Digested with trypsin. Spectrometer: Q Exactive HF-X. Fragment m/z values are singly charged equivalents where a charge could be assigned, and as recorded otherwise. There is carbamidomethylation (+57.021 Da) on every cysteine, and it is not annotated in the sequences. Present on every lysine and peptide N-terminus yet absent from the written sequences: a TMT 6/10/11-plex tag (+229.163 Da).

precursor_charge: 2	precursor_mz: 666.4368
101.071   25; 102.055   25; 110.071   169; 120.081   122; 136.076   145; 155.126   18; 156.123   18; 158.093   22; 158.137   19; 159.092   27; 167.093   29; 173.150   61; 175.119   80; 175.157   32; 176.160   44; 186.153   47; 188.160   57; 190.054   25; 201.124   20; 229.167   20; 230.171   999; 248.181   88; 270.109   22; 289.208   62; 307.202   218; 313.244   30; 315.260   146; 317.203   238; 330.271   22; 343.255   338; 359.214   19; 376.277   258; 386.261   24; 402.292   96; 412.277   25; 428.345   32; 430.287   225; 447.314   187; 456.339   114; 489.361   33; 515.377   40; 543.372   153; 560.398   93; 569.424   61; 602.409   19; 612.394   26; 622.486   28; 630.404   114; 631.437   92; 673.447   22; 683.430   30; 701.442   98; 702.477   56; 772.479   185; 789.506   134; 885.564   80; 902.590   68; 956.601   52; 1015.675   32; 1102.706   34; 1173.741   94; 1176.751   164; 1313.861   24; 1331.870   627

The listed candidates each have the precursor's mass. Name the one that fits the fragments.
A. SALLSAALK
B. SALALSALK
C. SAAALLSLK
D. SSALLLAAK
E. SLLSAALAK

The answer is SLLSAALAK, option E. b and y ions matched in the spectrum: 9 for A, 7 for B, 5 for C, 8 for D and 16 for E.

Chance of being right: 0.99
Annotation:
- intact tag, 230.17
- a1, 289.21
- b1, 317.20
- y1, 376.28
- a2, 402.29
- b2-H2O, 412.28
- b2, 430.29
- y2, 447.31
- a3, 515.38
- b3, 543.37
- y3, 560.40
- a4, 602.41
- b4-H2O, 612.39
- b4, 630.40
- y4, 631.44
- a5, 673.45
- b5-H2O, 683.43
- b5, 701.44
- y5, 702.48
- b6, 772.48
- y6, 789.51
- b7, 885.56
- y7, 902.59
- b8, 956.60
- y8, 1015.68
- parent, 1331.87